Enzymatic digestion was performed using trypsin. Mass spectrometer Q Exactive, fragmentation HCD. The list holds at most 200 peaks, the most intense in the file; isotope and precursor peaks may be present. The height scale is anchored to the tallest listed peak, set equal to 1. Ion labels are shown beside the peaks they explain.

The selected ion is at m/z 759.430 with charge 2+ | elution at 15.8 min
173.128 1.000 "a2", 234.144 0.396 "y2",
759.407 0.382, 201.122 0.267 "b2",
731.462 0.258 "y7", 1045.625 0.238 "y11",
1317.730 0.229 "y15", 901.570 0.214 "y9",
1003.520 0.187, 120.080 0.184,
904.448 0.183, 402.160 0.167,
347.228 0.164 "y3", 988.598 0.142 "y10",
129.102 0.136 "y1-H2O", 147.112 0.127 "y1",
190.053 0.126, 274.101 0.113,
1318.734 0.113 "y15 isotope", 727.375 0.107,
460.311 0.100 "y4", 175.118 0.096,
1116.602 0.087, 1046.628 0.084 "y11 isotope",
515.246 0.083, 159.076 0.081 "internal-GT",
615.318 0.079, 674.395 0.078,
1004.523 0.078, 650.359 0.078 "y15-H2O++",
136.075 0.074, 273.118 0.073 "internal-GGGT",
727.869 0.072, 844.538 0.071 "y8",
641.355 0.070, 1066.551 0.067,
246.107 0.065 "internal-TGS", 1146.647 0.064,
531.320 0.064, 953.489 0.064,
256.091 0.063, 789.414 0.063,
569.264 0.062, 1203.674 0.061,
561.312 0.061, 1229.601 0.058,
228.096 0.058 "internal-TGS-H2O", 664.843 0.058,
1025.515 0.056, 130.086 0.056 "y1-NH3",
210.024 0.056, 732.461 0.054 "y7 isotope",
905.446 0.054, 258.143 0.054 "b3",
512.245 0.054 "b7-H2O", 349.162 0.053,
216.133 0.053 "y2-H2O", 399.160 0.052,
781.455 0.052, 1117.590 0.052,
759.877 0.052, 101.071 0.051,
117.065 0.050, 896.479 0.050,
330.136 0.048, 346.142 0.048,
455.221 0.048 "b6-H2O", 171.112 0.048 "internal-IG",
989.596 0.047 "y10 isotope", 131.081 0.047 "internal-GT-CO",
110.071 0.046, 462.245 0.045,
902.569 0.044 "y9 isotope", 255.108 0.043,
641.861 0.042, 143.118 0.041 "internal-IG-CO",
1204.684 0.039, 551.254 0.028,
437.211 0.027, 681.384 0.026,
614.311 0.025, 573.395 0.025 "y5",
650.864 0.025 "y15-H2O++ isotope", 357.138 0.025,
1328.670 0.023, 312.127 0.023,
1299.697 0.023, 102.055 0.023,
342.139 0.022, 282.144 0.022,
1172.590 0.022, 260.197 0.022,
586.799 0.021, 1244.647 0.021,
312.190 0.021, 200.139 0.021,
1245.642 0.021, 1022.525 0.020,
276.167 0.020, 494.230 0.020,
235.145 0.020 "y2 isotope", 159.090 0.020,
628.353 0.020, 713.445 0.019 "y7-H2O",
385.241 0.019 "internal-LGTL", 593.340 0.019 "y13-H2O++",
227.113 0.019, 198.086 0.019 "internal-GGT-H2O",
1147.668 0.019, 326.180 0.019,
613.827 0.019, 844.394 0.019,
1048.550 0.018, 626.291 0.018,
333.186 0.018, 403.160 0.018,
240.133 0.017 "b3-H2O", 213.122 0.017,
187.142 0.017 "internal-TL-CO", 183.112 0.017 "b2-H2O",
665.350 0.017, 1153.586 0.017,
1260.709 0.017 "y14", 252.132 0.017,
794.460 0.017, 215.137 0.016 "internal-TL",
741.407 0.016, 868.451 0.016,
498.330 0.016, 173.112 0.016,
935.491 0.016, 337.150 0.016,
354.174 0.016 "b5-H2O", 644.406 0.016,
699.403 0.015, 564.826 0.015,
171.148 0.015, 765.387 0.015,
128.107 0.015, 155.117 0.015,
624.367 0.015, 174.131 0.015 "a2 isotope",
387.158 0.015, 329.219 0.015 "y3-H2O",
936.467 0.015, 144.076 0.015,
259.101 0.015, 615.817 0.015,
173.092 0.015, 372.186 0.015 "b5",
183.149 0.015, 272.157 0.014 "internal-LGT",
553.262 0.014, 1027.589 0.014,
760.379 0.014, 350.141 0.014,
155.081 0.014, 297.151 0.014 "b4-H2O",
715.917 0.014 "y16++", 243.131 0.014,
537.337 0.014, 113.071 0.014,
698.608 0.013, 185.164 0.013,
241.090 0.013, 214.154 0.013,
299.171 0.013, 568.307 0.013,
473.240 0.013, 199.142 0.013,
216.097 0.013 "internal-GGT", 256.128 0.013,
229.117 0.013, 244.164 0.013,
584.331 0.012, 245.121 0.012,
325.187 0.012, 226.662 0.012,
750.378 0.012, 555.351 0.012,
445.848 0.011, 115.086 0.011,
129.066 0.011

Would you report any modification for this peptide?
No modification to report.

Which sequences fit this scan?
{"SIGGGTGSGLGTLLISK": "99%"}